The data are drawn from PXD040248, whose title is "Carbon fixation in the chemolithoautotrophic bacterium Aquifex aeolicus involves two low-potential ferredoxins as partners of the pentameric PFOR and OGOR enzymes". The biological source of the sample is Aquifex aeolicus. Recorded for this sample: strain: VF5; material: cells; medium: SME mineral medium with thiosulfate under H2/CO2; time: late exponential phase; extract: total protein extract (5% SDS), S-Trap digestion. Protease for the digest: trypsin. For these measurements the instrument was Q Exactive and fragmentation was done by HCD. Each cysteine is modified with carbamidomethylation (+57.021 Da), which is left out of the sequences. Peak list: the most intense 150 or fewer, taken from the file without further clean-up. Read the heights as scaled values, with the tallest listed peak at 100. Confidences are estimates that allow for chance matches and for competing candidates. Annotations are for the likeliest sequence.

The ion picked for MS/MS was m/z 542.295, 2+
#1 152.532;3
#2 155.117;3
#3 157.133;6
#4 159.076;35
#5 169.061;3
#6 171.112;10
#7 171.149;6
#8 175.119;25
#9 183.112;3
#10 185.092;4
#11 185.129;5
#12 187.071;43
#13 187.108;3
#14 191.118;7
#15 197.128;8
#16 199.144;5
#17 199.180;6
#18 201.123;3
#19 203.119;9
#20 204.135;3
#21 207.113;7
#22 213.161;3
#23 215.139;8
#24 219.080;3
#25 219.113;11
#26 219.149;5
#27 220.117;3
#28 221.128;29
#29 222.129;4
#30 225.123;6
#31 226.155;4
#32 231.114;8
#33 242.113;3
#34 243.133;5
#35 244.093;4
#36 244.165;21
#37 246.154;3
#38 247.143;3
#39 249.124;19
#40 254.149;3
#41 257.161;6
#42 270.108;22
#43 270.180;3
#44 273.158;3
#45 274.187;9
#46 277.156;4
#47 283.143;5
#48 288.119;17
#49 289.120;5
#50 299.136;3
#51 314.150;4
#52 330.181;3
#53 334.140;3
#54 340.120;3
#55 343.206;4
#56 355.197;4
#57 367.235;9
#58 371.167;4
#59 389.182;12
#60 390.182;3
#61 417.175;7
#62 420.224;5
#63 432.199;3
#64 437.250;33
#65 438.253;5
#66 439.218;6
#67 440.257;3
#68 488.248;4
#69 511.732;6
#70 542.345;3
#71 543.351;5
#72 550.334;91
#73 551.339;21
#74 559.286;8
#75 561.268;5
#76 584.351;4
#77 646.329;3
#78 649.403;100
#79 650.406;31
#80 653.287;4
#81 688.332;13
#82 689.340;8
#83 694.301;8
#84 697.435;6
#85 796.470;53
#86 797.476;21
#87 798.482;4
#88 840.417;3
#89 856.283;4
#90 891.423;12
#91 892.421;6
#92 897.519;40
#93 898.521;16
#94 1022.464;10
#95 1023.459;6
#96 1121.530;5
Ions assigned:
y1 +R: 175.119
y2 +V: 274.187
y3 +Y: 437.250
y4 +L: 550.334
y5 +V: 649.403
y6 +F: 796.470
y7 +T: 897.519
b2 +GE: 187.071
b3 +T: 288.119
y2-NH3: 257.161
y3-NH3: 420.224
y7-H2O++: 440.257
b2-H2O: 169.061
b3-H2O: 270.108
b4-H2O: 417.175
a2: 159.076
int. VL: 213.161
int. FV-CO: 219.149
int. TF-CO: 221.128
int. TF-H2O: 231.114
int. FV: 247.143
int. TF: 249.124
int. LY: 277.156
int. TF-CO isotope: 222.129
b3 isotope: 289.120
y3 isotope: 438.253
y4 isotope: 551.339
y5 isotope: 650.406
y6 isotope: 797.476
y6 2nd isotope: 798.482
y7 isotope: 898.521
Top candidate: GETFVLYVR
Confidence in the match: very high, 99%
Lower-ranked matches: none
PTMs: none; Elemental formula: C51H78N12O14; Backbone bonds with an ion: 7 of 8; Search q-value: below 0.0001; Source protein: Uncharacterized protein aq_668 (aq_668, O66899); Protein positions: 25-33; Protein's organism: Aquifex aeolicus; Neutral mass: 1082.575 Da
Further peaks fit a co-eluting peptide: GEFAVVMSDHIYEK, charge 3, m/z 542.26; its peaks: b3 334.140, y3 439.218, y7 891.423, y8 1022.464, y9 1121.530